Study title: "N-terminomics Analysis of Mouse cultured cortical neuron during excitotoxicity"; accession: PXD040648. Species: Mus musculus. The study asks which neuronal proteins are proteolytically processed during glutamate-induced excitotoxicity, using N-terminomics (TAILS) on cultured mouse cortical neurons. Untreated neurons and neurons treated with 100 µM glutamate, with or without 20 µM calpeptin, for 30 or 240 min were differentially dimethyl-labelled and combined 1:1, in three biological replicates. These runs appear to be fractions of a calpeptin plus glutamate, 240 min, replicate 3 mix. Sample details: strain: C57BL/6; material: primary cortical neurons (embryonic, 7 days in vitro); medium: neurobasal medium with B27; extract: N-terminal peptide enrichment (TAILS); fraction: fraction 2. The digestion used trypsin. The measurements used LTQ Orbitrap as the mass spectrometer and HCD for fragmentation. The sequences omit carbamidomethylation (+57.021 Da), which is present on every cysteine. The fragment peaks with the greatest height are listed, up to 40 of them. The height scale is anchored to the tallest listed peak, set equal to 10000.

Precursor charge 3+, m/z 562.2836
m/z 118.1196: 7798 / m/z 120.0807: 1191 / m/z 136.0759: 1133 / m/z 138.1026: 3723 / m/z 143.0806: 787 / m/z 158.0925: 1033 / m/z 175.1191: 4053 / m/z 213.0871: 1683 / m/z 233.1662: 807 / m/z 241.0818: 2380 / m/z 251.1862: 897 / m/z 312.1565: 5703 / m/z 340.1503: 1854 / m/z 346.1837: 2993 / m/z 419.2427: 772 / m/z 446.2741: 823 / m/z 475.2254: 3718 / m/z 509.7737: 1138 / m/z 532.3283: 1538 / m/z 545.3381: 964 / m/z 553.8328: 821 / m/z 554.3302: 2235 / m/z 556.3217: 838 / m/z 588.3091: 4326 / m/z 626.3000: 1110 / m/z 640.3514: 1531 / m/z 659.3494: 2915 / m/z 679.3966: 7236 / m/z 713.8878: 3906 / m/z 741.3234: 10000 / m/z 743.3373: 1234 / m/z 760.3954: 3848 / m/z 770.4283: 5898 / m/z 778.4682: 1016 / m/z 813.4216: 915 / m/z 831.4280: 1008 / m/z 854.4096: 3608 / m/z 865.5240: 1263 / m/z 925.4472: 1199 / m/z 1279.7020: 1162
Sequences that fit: {"(me2)-HLTMDDLATALEGNR": "90%"}
Modifications: dimethylation on the N-terminus
Elemental formula: C70H117N21O25S
Calculated mass: 1683.8250 Da
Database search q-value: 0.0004
Taxon: Mus musculus
Order taken from the database: H1-D5, G13-N14
Peak identities: 175.12 y1; 346.18 y3; 475.23 y4; 588.31 y5; 659.35 y6; 760.40 y7; 831.43 y8; 626.30 b5; 741.32 b6; 854.41 b7; 925.45 b8; 158.09 y1-NH3; 813.42 y8-H2O; 138.10 a1; 251.19 a2